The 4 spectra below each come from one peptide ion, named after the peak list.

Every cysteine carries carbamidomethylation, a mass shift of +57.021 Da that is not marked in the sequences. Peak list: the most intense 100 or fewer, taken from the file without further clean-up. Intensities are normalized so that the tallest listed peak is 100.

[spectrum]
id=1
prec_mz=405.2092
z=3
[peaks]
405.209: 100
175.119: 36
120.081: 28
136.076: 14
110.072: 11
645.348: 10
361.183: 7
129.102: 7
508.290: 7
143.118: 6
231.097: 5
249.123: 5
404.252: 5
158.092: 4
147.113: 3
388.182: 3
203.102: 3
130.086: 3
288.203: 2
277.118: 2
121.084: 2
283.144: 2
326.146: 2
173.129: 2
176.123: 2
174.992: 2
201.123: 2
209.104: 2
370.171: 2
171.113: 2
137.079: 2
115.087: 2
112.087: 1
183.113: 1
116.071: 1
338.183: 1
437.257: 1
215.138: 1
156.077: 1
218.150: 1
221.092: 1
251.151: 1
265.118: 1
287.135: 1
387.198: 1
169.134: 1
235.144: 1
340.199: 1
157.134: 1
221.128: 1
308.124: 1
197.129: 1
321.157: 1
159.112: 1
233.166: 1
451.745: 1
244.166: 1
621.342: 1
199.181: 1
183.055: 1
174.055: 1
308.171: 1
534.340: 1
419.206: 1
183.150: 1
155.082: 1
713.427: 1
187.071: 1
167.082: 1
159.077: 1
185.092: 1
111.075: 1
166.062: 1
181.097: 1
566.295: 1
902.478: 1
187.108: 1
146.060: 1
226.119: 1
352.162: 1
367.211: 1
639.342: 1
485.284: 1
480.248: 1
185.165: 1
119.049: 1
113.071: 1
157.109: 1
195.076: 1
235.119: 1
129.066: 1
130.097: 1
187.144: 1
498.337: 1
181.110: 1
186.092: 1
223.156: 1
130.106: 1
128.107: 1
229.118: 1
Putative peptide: FYGSLHAVYR picked at isotope +1
Confidence in the match: probable
Other candidates: -
Modifications: none; Formula: C58H81N15O14
Assignments: 110.072 is immonium H | 111.075 is immonium H isotope | 112.087 is immonium R-NH3 | 120.081 is immonium F | 121.084 is immonium F isotope | 136.076 is immonium Y | 137.079 is immonium Y isotope | 143.118 is internal AV-CO | 157.109 is y1-H2O | 158.092 is y1-NH3 | 171.113 is internal AV | 173.129 is internal SL-CO | 175.119 is y1 | 176.123 is y1 isotope | 181.110 is internal HA-CO | 183.113 is internal SL-H2O | 201.123 is internal SL | 209.104 is internal HA | 221.092 is internal YG | 223.156 is internal LH-CO | 251.151 is internal LH | 283.144 is a2 | 308.124 is internal YGS | 308.171 is internal HAV | 321.157 is y2-NH3 | 338.183 is y2 | 437.257 is y3 | 451.745 is y8²⁺ | 508.290 is y4 | 645.348 is y5 | 902.478 is y8

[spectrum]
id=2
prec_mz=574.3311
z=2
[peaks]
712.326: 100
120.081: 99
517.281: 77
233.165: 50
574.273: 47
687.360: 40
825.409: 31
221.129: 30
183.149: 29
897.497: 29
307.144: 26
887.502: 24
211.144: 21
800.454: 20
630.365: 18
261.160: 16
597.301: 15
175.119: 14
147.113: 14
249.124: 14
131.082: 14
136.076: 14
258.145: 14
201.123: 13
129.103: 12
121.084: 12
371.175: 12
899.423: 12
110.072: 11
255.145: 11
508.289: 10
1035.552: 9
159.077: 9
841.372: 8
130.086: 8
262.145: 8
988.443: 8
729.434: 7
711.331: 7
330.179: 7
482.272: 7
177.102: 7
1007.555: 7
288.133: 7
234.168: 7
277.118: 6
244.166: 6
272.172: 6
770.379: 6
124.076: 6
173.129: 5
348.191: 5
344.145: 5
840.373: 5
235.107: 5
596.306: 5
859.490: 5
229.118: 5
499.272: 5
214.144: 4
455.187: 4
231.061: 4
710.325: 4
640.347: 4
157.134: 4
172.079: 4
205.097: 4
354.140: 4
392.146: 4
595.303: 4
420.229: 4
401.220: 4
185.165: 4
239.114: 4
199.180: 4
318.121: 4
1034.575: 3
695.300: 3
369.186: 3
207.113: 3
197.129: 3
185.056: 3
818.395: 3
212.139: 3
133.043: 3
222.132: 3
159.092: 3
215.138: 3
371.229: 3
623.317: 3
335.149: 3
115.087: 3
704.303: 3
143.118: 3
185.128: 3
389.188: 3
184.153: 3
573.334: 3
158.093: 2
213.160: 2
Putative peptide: IFSAVLPLCK
Confidence in the match: secure
Other candidates: -
Modifications: only the fixed ones; Formula: C54H90N12O13S; Error: +0.5 ppm
Assignments: 120.081 is immonium F | 121.084 is immonium F isotope | 129.103 is y1-H2O | 130.086 is y1-NH3 | 133.043 is immonium C(cam) | 147.113 is y1 | 233.165 is a2 | 234.168 is a2 isotope | 258.145 is internal SAV | 261.160 is b2 | 307.144 is y2 | 330.179 is b3-H2O | 348.191 is b3 | 371.175 is internal PLC | 371.229 is internal SAVL | 401.220 is b4-H2O | 420.229 is y3 | 499.272 is y4-H2O | 517.281 is y4 | 630.365 is y5 | 729.434 is y6 | 887.502 is y8 | 1034.575 is y9

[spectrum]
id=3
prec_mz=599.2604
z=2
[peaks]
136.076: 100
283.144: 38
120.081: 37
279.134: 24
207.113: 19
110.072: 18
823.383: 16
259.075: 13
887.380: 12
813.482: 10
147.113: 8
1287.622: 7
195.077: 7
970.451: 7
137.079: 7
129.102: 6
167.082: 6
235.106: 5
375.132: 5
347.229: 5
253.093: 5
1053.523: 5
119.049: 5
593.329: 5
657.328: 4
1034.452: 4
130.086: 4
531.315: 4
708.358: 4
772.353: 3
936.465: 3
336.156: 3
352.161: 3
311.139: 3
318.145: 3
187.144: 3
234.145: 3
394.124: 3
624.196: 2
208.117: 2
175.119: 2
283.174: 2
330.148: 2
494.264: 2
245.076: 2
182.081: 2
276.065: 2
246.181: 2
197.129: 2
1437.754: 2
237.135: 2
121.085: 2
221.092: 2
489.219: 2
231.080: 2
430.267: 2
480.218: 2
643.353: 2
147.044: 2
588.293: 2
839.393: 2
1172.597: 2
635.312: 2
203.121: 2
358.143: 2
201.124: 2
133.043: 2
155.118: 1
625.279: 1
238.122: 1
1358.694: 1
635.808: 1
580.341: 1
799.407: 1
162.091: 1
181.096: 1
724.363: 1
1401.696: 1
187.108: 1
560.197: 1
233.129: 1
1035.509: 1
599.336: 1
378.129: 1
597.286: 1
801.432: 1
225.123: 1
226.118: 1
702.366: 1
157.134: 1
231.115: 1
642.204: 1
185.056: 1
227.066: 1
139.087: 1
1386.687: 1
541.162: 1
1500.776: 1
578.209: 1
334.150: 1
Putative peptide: YFDDYM[+15.9949]TVK
Confidence in the match: secure
Other candidates: -
Modifications: oxidation on M6; Formula: C55H76N10O18S; Error: +0.2 ppm
Assignments: 120.081 is immonium F | 121.085 is immonium F isotope | 129.102 is y1-H2O | 130.086 is y1-NH3 | 136.076 is immonium Y | 137.079 is immonium Y isotope | 147.113 is y1 | 201.124 is internal TV | 246.181 is y2 | 283.144 is a2 | 311.139 is b2 | 347.229 is y3 | 378.129 is internal FDD | 394.124 is internal DDY | 430.267 is y4-CH4SO | 494.264 is y4 | 541.162 is internal DDYM[+15.9949] | 593.329 is y5-CH4SO | 657.328 is y5 | 708.358 is y6-CH4SO | 772.353 is y6 | 823.383 is y7-CH4SO | 887.380 is y7 | 970.451 is y8-CH4SO | 1034.452 is y8

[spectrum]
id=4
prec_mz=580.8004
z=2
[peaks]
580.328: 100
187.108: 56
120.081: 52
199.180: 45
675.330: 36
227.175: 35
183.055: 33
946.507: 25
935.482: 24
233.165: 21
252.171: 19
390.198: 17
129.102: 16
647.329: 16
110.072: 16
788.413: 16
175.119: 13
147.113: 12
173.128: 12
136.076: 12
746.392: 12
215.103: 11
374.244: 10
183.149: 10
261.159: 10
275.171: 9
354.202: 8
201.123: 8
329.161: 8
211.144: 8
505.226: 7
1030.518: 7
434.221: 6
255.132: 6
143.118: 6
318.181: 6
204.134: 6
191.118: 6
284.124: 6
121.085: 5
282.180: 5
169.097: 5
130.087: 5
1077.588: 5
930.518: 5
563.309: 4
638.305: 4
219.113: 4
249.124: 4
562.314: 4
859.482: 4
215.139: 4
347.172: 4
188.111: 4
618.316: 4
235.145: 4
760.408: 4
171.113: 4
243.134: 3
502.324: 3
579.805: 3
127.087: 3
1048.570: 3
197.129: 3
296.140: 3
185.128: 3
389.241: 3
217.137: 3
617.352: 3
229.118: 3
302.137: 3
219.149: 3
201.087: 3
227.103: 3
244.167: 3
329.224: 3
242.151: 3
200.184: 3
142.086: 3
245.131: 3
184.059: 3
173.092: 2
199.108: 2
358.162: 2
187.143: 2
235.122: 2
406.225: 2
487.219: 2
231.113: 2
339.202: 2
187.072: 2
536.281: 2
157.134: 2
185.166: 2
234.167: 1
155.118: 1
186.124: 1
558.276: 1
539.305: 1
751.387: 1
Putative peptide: DVSIEDLLEK
Confidence in the match: probable
Other candidates: -
Modifications: none; Formula: C50H85N11O20; Error: -9.5 ppm
Assignments: 129.102 is y1-H2O | 130.087 is y1-NH3 | 147.113 is y1 | 187.108 is a2 | 188.111 is a2 isotope | 215.103 is b2 | 284.124 is b3-H2O | 302.137 is b3 | 389.241 is y3 | 502.324 is y4 | 617.352 is y5 | 746.392 is y6 | 859.482 is y7 | 946.507 is y8

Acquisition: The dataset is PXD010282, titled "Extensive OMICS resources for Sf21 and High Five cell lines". Species listed for the study: Spodoptera frugiperda and Trichoplusia ni. Peptides were generated by digestion with trypsin. Processing: isotope clusters collapsed and converted to charge 1; other peaks left as measured.